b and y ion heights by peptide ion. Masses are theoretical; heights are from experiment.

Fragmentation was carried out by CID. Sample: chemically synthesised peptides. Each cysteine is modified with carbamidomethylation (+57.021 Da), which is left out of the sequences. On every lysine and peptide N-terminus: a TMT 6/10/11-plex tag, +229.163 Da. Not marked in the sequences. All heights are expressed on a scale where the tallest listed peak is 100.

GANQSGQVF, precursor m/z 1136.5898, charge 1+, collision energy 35
  358.229 (rel. int. 2) b2
  472.272 (rel. int. 8) b3
  600.330 (rel. int. 15) b4
  687.362 (rel. int. 14) b5
  744.384 (rel. int. 11) b6
  872.442 (rel. int. 100) b7
  971.511 (rel. int. 94) b8

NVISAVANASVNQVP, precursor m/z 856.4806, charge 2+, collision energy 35
  813.503 (rel. int. 29) b6
  828.421 (rel. int. 100) y8
  1069.620 (rel. int. 14) b9
  1156.652 (rel. int. 14) b10
  1269.680 (rel. int. 14) y13

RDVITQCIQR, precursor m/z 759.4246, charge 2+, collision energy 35
  303.178 (rel. int. 4) y2
  386.271 (rel. int. 43) b1
  403.203 (rel. int. 13) y6²⁺
  416.262 (rel. int. 7) y3
  459.745 (rel. int. 2) y7²⁺
  471.782 (rel. int. 7) b6²⁺
  501.298 (rel. int. 63) b2
  551.797 (rel. int. 22) b7²⁺
  576.292 (rel. int. 13) y4
  600.367 (rel. int. 11) b3
  608.339 (rel. int. 24) b8²⁺
  672.369 (rel. int. 98) b9²⁺
  704.351 (rel. int. 20) y5
  713.451 (rel. int. 74) b4
  805.398 (rel. int. 20) y6
  814.498 (rel. int. 4) b5
  918.483 (rel. int. 20) y7
  942.557 (rel. int. 13) b6
  1017.551 (rel. int. 100) y8
  1102.588 (rel. int. 4) b7
  1132.578 (rel. int. 100) y9
  1215.672 (rel. int. 15) b8
  1343.730 (rel. int. 57) b9

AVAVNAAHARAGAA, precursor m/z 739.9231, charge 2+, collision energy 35
  301.207 (rel. int. 42) b1
  400.276 (rel. int. 53) b2
  445.252 (rel. int. 11) y5
  471.313 (rel. int. 58) b3
  482.282 (rel. int. 16) b8²⁺
  516.289 (rel. int. 21) y6
  517.801 (rel. int. 21) b9²⁺
  570.381 (rel. int. 37) b4
  589.823 (rel. int. 11) y13²⁺
  595.851 (rel. int. 63) b10²⁺
  631.370 (rel. int. 26) b11²⁺
  653.348 (rel. int. 32) y7
  659.881 (rel. int. 21) b12²⁺
  684.424 (rel. int. 32) b5
  695.399 (rel. int. 100) b13²⁺
  724.385 (rel. int. 32) y8
  755.461 (rel. int. 26) b6
  795.422 (rel. int. 26) y9
  826.498 (rel. int. 42) b7
  909.465 (rel. int. 68) y10
  963.557 (rel. int. 16) b8
  1008.533 (rel. int. 47) y11
  1034.594 (rel. int. 5) b9
  1079.570 (rel. int. 74) y12
  1178.639 (rel. int. 42) y13

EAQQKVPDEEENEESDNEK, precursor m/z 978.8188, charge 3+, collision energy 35
  359.213 (rel. int. 2) b1
  376.276 (rel. int. 5) y1
  430.250 (rel. int. 3) b2
  505.318 (rel. int. 3) y2
  522.316 (rel. int. 11) b5²⁺
  558.308 (rel. int. 7) b3
  571.850 (rel. int. 18) b6²⁺
  619.361 (rel. int. 14) y3
  620.377 (rel. int. 5) b7²⁺
  677.890 (rel. int. 38) b8²⁺
  686.367 (rel. int. 4) b4
  734.388 (rel. int. 2) y4
  742.411 (rel. int. 6) b9²⁺
  790.842 (rel. int. 3) y11²⁺
  806.933 (rel. int. 5) b10²⁺
  821.420 (rel. int. 15) y5
  848.355 (rel. int. 2) y12²⁺
  871.454 (rel. int. 8) b11²⁺
  896.882 (rel. int. 3) y13²⁺
  928.476 (rel. int. 15) b12²⁺
  946.416 (rel. int. 100) y14²⁺
  950.463 (rel. int. 8) y6
  992.997 (rel. int. 7) b13²⁺
  1043.625 (rel. int. 6) b5
  1057.518 (rel. int. 9) b14²⁺
  1079.505 (rel. int. 3) y7
  1101.034 (rel. int. 1) b15²⁺
  1125.045 (rel. int. 5) y15²⁺
  1142.693 (rel. int. 9) b6
  1158.548 (rel. int. 21) b16²⁺
  1193.548 (rel. int. 5) y8
  1215.569 (rel. int. 3) b17²⁺
  1253.103 (rel. int. 2) y17²⁺
  1280.090 (rel. int. 6) b18²⁺
  1288.622 (rel. int. 6) y18²⁺
  1322.591 (rel. int. 4) y9
  1354.773 (rel. int. 3) b8
  1451.634 (rel. int. 2) y10
  1580.676 (rel. int. 6) y11
  1792.756 (rel. int. 4) y13

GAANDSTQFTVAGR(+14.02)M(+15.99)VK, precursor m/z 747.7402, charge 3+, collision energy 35
  287.192 (rel. int. 10) b1
  358.229 (rel. int. 18) b2
  376.276 (rel. int. 23) y1
  396.752 (rel. int. 4) y4²⁺
  425.263 (rel. int. 2) y5²⁺
  429.266 (rel. int. 11) b3
  460.781 (rel. int. 6) y6²⁺
  475.344 (rel. int. 13) y2
  510.315 (rel. int. 3) y7²⁺
  543.309 (rel. int. 13) b4
  560.839 (rel. int. 11) y8²⁺
  622.380 (rel. int. 19) y3
  634.373 (rel. int. 5) y9²⁺
  658.336 (rel. int. 100) b5
  698.403 (rel. int. 20) y10²⁺
  792.496 (rel. int. 39) y4
  810.421 (rel. int. 12) b14²⁺
  846.415 (rel. int. 16) b7
  849.518 (rel. int. 12) y5
  883.938 (rel. int. 1) b15²⁺
  920.555 (rel. int. 26) y6
  933.472 (rel. int. 16) b16²⁺
  942.496 (rel. int. 21) y15²⁺
  974.474 (rel. int. 35) b8
  978.015 (rel. int. 7) y16²⁺
  1019.623 (rel. int. 3) y7
  1120.671 (rel. int. 2) y8
  1121.542 (rel. int. 5) b9
  1222.590 (rel. int. 2) b10
  1321.659 (rel. int. 6) b11
  1392.696 (rel. int. 4) b12
  1449.717 (rel. int. 2) b13
  1496.846 (rel. int. 1) y11

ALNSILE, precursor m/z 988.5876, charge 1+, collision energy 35
  301.207 (rel. int. 5) b1
  414.291 (rel. int. 12) b2
  528.334 (rel. int. 18) b3
  615.366 (rel. int. 48) b4
  728.450 (rel. int. 95) b5
  841.534 (rel. int. 100) b6

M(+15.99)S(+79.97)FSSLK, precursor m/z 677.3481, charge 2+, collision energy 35
  376.276 (rel. int. 34) y1
  377.206 (rel. int. 17) b1
  489.360 (rel. int. 20) y2
  544.204 (rel. int. 14) b2
  576.392 (rel. int. 22) y3
  663.424 (rel. int. 40) y4
  691.272 (rel. int. 1) b3
  778.304 (rel. int. 5) b4
  810.492 (rel. int. 100) y5
  977.491 (rel. int. 8) y6
  978.421 (rel. int. 5) b6

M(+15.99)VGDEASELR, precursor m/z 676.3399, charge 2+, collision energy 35
  288.203 (rel. int. 25) y2
  575.315 (rel. int. 25) y5
  648.322 (rel. int. 75) b4
  704.357 (rel. int. 100) y6
  1064.477 (rel. int. 25) b8